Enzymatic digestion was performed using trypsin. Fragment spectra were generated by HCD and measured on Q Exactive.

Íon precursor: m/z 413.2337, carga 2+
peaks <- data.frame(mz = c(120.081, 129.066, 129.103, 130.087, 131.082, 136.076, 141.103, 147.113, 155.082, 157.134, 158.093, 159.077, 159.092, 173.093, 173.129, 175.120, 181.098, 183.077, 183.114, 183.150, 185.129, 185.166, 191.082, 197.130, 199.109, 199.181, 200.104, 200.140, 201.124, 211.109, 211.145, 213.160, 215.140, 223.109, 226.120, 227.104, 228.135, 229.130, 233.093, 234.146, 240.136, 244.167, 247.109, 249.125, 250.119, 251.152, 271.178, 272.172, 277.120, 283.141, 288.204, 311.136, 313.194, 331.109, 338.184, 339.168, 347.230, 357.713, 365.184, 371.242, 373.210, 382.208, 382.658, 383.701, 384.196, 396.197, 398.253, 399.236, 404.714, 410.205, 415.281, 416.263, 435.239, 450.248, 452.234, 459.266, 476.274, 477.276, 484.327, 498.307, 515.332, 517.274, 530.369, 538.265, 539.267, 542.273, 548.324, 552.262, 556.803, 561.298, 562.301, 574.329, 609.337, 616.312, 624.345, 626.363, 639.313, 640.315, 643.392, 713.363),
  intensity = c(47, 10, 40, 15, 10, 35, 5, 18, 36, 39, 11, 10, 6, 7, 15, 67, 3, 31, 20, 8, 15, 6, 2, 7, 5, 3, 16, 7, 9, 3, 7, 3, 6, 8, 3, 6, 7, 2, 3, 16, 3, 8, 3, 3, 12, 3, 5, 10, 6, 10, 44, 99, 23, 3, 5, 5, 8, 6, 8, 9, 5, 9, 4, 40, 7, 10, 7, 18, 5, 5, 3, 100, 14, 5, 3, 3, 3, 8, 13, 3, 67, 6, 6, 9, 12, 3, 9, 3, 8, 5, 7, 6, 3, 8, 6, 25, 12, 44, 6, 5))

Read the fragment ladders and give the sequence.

The precursor, m/z 413.2337 with charge state 2+, has neutral mass 824.453 Da.

With water plus a proton (19.018) as the starting point, the y ladder from the C-terminus reads:
y1 175.120: +156.102 = R
y2 288.204: +113.084 = L/I
y3 416.263: +128.059 = Q
y4 515.332: +99.069 = V
y5 643.392: +128.060 = Q
From the final y ion to the full peptide (MH+): 182.07 = unidentified residues

b ions: N-terminus first, starting mass one proton (1.007):
b ion 183.077: +182.070 = unidentified residues
b ion 311.136: +128.059 = Q
b ion 410.205: +99.069 = V
b ion 538.265: +128.060 = Q
Delta mass, final b ion to full peptide (MH+ minus water): 269.18 = tentatively L/I + R, order unknown

What the steps support is <182.070>QVQLR; they leave the rest open. L = Leu or Ile.

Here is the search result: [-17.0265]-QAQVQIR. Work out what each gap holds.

182.070 Da is [-17.0265]-QA, whose residues add up to 182.069.
Calculated mass 824.450 Da; observed 824.453 Da.

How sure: almost certain
Peak annotations: a(2) 155.08, y(1)-17 158.09, y(1) 175.12, b(2) 183.08, internal AQ 200.10, internal QV-28 200.14, internal QV 228.14, y(2)-17 271.18, a(3) 283.14, y(2) 288.20, b(3) 311.14, a(4) 382.21, y(3)-18 398.25, y(3)-17 399.24, b(4) 410.21, y(3) 416.26, y(4)-17 498.31, y(4) 515.33, b(5) 538.27, y(5)-17 626.36, y(5) 643.39